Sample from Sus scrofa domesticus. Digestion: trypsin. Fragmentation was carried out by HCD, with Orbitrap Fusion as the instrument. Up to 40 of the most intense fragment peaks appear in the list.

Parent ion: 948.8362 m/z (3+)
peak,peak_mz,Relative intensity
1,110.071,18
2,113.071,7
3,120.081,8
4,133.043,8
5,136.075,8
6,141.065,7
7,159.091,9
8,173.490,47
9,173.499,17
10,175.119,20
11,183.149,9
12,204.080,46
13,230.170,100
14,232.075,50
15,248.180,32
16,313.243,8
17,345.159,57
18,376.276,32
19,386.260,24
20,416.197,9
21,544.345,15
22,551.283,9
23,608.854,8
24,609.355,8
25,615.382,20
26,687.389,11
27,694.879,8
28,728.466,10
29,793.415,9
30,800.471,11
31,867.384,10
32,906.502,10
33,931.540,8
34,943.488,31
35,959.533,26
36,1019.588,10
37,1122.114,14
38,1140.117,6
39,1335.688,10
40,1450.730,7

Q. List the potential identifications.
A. C[Carbamidomethyl]ALAWK[TMT6plex]PPLQDGGSDIINYIVER, 99%

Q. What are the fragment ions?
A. 175.119: y1; 793.415: y6; 906.502: y7; 1019.588: y8; 1335.688: y12; 943.488: y17^2; 1122.114: y18^2; 232.075: b2; 345.159: b3; 416.197: b4; 959.533: b6; 133.043: a1; 204.080: a2; 931.540: a6; 544.345: WK[TMT6plex] internal; 551.283: PPLQD internal; 615.382: AWK[TMT6plex] internal; 728.466: LAWK[TMT6plex] internal; 136.075: Imm-Y; 159.091: Imm-W; 230.170: cleaved tag

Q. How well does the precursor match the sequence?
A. theoretical_mz=948.8354; error=+0.9 ppm.

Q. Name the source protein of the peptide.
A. Titin (A0A480SN35), residues 17429 to 17451 (shared; other genes: 19).

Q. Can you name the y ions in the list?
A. y1, y6, y7, y8, y12, y17 and y18.

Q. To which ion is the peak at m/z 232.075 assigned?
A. The identity of the m/z 232.075 peak is b2: the first 2 residues (CA), charge 1+.